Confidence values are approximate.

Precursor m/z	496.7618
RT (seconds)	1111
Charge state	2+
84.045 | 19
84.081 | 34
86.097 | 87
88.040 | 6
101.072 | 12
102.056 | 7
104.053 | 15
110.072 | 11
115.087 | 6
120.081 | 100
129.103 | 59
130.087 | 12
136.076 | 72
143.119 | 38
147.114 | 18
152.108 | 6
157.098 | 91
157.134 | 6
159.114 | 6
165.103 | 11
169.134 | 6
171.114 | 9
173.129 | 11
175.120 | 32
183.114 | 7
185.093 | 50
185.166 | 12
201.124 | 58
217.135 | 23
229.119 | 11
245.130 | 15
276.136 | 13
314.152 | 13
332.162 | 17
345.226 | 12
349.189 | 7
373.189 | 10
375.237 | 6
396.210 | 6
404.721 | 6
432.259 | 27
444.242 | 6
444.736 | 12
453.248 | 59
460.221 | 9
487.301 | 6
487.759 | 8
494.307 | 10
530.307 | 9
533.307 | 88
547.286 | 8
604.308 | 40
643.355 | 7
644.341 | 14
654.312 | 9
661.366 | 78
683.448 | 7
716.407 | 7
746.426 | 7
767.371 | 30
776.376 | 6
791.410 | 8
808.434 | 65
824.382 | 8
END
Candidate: SPFQTSGIR
Posterior probability: 99%
Chemical formula: C43H69N13O14
Precursor mass error: +0.4 ppm
Matched intensity: 64%
Bonds covered: 7 of 8
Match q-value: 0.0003
Measured neutral mass: 991.509 Da
Order taken from the database: G7-I8
Peaks accounted for: 84.045 immonium Q-NH3 | 86.097 immonium L/I | 101.072 immonium Q | 120.081 immonium F | 143.119 int(GI-CO) | 157.098 a2 | 171.114 int(GI) | 175.120 y1 | 185.093 b2 | 217.135 int(PF-CO) | 245.130 int(PF) | 276.136 int(FQ) | 314.152 b3-H2O | 332.162 b3 | 345.226 y3 | 373.189 int(PFQ) | 396.210 y7-NH3++ | 404.721 y7++ | 432.259 y4 | 444.242 y8-H2O++ | 444.736 y8-NH3++ | 453.248 y8++ | 460.221 b4 | 487.759 prec-H2O++ | 533.307 y5 | 643.355 y6-H2O | 644.341 y6-NH3 | 661.366 y6 | 791.410 y7-NH3 | 808.434 y7

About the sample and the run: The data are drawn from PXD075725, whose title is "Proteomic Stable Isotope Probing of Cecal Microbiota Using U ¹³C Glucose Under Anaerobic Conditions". Conditions of this sample: organism: mouse cecal microbiota; treatment: 100% U-13C glucose labelling; medium: deoxygenated M9 medium with 0.3 g/L sodium thioglycolate; setting: anaerobic incubation. The protease used was trypsin. Instrument and fragmentation method: Orbitrap Fusion Lumos, HCD.